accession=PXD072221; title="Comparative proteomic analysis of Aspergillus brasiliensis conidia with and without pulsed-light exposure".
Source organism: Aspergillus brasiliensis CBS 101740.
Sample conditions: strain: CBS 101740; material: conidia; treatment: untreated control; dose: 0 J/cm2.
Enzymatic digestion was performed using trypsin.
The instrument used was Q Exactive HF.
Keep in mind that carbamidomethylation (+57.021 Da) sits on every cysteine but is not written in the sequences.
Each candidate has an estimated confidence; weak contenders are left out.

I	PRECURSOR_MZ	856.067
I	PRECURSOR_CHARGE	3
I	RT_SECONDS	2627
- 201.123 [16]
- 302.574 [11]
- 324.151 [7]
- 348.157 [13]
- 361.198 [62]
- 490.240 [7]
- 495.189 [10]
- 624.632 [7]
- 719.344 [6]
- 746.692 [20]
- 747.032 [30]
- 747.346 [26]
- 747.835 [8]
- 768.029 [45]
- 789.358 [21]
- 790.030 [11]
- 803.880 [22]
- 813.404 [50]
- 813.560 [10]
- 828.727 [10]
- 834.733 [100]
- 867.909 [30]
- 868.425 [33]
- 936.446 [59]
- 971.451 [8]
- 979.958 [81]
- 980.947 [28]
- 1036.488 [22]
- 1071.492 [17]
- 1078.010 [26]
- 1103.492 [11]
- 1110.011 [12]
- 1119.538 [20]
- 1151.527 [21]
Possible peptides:
  SIM[+15.9949]M[+15.9949]LSHQLSTQCIREEEWR [0.99]
Calculated mass: 2565.1774 Da
Share of listed intensity explained: 61%
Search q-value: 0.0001
Protein: Nephrocystin 3-like N-terminal domain-containing protein (ASPBRDRAFT_162737, A0A1L9U5M6)
Precursor neutral mass: 2565.179 Da
Assigned peaks: {"201.123": "b2", "348.157": "b3", "361.198": "y2", "490.240": "y3", "495.189": "b4", "747.346": "y11++", "789.358": "y18+++", "803.880": "y12++", "834.733": "p-CH4SO+++", "867.909": "y13++", "936.446": "y14++", "971.451": "y15-NH3++", "979.958": "y15++", "1036.488": "y16++", "1078.010": "y17-CH4SO++", "1103.492": "b18++", "1110.011": "y17++"}